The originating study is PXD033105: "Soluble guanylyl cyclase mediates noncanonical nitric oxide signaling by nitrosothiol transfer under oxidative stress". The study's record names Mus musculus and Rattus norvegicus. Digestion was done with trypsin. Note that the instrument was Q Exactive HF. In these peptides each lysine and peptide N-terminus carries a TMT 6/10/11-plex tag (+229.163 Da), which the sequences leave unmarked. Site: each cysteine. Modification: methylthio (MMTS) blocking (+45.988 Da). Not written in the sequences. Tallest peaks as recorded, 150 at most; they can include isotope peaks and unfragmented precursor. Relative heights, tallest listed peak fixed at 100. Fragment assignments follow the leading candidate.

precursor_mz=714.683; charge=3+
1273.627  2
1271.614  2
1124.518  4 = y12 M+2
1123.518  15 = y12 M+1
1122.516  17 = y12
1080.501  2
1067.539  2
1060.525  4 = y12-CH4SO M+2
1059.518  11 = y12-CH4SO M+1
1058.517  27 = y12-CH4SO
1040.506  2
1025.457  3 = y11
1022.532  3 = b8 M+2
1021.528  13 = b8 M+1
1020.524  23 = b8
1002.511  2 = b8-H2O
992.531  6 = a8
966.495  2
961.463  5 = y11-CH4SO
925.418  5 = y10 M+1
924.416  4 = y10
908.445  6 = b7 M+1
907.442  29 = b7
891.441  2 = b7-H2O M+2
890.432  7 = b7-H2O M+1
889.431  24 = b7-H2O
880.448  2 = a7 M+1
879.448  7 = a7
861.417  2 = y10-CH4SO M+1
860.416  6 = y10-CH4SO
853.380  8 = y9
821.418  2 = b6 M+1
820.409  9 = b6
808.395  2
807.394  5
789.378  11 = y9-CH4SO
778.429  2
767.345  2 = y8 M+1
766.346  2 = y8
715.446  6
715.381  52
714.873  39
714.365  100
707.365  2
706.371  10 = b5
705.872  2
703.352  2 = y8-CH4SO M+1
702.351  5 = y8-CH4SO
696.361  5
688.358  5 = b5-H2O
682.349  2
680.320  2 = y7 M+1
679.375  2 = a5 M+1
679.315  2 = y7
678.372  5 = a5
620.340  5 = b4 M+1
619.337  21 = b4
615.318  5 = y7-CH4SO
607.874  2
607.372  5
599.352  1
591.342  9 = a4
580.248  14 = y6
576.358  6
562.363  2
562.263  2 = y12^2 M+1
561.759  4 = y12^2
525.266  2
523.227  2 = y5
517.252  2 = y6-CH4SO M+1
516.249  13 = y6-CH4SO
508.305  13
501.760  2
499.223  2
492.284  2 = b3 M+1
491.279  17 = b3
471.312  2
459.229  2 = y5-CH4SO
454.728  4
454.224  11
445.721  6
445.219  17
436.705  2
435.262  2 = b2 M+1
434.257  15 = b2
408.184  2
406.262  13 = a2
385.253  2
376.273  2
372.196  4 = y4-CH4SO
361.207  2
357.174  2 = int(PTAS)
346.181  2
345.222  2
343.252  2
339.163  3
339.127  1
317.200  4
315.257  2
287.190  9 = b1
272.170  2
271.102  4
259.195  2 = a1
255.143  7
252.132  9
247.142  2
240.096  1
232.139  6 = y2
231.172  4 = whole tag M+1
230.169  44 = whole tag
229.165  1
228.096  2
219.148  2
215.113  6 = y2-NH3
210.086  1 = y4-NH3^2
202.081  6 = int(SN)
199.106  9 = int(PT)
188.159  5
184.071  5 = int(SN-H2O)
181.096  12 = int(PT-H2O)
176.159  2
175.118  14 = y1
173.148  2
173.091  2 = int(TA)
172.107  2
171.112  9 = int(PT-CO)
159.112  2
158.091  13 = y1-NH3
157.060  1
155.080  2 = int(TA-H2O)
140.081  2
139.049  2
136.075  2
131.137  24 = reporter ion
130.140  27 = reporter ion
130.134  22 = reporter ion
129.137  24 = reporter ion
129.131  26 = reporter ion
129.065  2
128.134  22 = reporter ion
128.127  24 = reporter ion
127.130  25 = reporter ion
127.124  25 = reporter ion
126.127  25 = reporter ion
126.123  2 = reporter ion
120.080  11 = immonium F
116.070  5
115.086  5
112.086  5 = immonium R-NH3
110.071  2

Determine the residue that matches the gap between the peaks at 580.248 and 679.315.
The match is valine (V): gap 99.067, residue mass 99.068.

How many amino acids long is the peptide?
20 amino acid residues.

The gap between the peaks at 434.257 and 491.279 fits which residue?
With a residue mass of 57.021, glycine (G) matches the gap of 57.022.

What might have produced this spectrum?
GFGQSNSLPTASSVGSGM[Oxidation]GR
Confidence: 0.99

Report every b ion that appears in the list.
b1, b2, b3, b4, b5, b6, b7 and b8.